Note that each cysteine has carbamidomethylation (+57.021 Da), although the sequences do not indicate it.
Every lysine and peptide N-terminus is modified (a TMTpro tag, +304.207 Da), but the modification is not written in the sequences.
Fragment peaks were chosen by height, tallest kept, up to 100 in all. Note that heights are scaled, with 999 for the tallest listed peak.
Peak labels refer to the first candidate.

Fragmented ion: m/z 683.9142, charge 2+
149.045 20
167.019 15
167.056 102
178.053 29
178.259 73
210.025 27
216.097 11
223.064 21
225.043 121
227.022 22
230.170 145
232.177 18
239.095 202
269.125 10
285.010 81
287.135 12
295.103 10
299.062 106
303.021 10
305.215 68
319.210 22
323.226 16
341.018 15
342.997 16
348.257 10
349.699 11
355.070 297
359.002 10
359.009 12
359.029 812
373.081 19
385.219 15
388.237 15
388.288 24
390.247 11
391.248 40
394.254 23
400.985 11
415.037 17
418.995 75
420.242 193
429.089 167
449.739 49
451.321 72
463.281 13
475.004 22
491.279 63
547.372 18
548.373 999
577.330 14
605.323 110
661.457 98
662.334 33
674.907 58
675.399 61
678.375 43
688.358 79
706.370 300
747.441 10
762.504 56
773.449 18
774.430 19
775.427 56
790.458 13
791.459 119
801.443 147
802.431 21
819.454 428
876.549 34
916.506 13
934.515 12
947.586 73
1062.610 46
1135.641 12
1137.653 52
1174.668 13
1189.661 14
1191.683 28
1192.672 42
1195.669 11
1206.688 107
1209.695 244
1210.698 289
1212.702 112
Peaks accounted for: y1 +K 451.321 | y2 +P 548.373 | y3 +L 661.457 | y4 +T 762.504 | y5 +N 876.549 | y6 +A 947.586 | b1 +D 420.242 | b2 +A 491.279 | b3 +N 605.323 | b4 +T 706.370 | b5 +L 819.454 | b6 +P 916.506 | b4-H2O 688.358 | b5-H2O 801.443 | b5-NH3 802.431 | a2 463.281 | a3 577.330 | a4 678.375 | a5 791.459 | precursor-H2O^2+ 674.907 | precursor-NH3^2+ 675.399 | NT internal 216.097 | ANT-H2O internal 269.125 | ANT internal 287.135 | tag ion 305.215
Top hit: DANTLPK (near certain)
Modifications: only the fixed ones
Precursor mass error: +1.9 ppm
Explained intensity: 44%
Backbone bonds with an ion: 6 of 6
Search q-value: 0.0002
Neutral mass: 1365.814 Da
Order not fixed by the main ion series: none

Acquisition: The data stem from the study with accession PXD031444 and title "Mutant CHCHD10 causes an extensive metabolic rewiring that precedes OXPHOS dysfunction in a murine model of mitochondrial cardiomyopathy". Organism(s): Mus musculus. Sample conditions: material: heart. The proteins were cleaved with trypsin. MS instrument: Orbitrap Fusion Lumos | fragmentation: HCD.